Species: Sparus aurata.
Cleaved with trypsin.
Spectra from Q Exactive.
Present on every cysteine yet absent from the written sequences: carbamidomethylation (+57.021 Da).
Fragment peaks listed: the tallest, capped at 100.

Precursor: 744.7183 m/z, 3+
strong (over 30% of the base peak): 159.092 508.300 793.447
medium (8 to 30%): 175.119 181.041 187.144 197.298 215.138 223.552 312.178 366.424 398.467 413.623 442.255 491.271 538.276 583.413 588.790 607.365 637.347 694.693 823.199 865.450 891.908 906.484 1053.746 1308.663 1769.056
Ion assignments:
ion	m/z
y1	175.12
y2	312.18
y4	508.30
y5	607.37
y6	793.45
b2	215.14
b4	538.28
b5	637.35
b7	865.45
b11	1308.66
y4-NH3	491.27
a2	187.14
W immonium	159.09
Hits:
- TLWHVLDSIDQMWVPVHR (very high)
Modified residues: none | Formula: C103H154N28O26S | Theoretical neutral mass: 2231.1310 Da | Cleavages seen: 10 of 17 | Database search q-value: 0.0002 | Organism: Sparus aurata | Neutral mass: 2231.133 Da | Residues the ladder does not order: T1-L2, W3-H4, L6-D7, S8-Q11, P15-V16